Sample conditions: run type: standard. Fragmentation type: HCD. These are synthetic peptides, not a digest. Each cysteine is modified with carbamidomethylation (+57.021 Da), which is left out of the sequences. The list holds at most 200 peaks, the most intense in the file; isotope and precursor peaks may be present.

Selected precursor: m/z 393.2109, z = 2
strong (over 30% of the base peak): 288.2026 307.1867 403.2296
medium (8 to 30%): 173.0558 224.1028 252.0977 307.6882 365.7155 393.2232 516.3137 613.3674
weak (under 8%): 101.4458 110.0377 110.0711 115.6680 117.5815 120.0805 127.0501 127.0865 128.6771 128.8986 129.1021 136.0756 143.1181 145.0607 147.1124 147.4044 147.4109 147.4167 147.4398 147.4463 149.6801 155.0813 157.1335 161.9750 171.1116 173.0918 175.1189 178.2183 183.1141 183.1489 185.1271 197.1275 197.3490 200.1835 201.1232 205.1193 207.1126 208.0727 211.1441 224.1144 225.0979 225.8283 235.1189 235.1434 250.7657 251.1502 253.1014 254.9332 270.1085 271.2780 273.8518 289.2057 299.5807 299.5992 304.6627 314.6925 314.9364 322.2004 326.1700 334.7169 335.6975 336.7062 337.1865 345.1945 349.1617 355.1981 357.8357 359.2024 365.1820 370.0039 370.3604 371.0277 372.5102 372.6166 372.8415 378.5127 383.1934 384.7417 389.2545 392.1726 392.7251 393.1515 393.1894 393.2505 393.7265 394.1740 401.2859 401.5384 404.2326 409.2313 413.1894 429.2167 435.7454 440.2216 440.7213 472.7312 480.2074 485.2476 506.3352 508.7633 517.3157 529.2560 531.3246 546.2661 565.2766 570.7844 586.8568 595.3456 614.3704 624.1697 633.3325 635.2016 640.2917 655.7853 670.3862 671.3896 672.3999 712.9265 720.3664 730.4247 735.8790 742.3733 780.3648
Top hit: DGPLDIR (very high)
Mass error: -0.9 ppm
Bond coverage: 6 of 6
Observed mass: 784.407 Da
What each peak is:
127.0865: int(GP-CO)
145.0607: a2+
155.0813: int(GP)
173.0558: b2+
175.1189: y1+
183.1489: int(PL-CO)
211.1441: int(PL)
252.0977: b3-H2O+
253.1014: b3-H2O+ isotope
270.1085: b3+
288.2026: y2+
289.2057: y2+ isotope
307.1867: y5++
307.6882: y5++ isotope
326.1700: int(PLD)
335.6975: y6++
355.1981: a4+
365.1820: b4-H2O+
383.1934: b4+
403.2296: y3+
404.2326: y3+ isotope
480.2074: b5-H2O+
516.3137: y4+
517.3157: y4+ isotope
613.3674: y5+
614.3704: y5+ isotope
670.3862: y6+
671.3896: y6+ isotope